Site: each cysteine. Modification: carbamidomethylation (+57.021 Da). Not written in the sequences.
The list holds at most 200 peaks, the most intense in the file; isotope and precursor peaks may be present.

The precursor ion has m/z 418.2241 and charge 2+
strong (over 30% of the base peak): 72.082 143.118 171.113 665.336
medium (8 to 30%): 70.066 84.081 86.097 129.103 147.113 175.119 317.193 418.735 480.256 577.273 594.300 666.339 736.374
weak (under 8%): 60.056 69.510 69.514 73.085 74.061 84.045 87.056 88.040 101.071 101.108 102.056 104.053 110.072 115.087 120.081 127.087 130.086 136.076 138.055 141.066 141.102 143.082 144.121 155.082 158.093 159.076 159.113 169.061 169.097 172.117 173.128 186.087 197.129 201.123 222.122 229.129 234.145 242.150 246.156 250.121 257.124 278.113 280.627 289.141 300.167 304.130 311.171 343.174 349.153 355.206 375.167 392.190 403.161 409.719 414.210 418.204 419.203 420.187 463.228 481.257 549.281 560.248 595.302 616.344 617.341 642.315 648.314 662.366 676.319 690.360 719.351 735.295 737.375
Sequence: VAANYAAR
Assignment confidence: 0.99
Runners-up: none found
Molecular formula: C36H58N12O11 | Theoretical neutral mass: 834.4348 Da | Mass error: -1.4 ppm | Neutral mass: 834.434 Da | Peptide ends: one end was not made by the enzyme | Stretches of unproven order: none
Interpreted peaks: 175.119 -> y1; 246.156 -> y2; 317.193 -> y3; 480.256 -> y4; 594.300 -> y5; 665.336 -> y6; 736.374 -> y7; 171.113 -> b2; 242.150 -> b3; 158.093 -> y1-NH3; 229.129 -> y2-NH3; 300.167 -> y3-NH3; 463.228 -> y4-NH3; 577.273 -> y5-NH3; 289.141 -> y5-NH3++; 648.314 -> y6-NH3; 719.351 -> y7-NH3; 143.118 -> a2; 115.087 -> internal-AA-CO; 143.082 -> internal-AA; 186.087 -> internal-AN; 250.121 -> internal-NY-CO; 257.124 -> internal-AAN; 278.113 -> internal-NY; 349.153 -> internal-ANY; 420.187 -> internal-AANY; 72.082 -> imm. V; 87.056 -> imm. N; 136.076 -> imm. Y; 73.085 -> imm. V isotope; 144.121 -> a2 isotope; 172.117 -> b2 isotope; 481.257 -> y4 isotope; 595.302 -> y5 isotope; 666.339 -> y6 isotope; 737.375 -> y7 isotope

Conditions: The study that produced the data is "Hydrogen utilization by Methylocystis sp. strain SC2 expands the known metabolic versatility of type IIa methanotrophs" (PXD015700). Taxonomy: Methylocystis hydrogenophila. The sample: strain: SC2; material: cells. The peptides result from digestion with trypsin. Measurements were performed with Q Exactive as the instrument.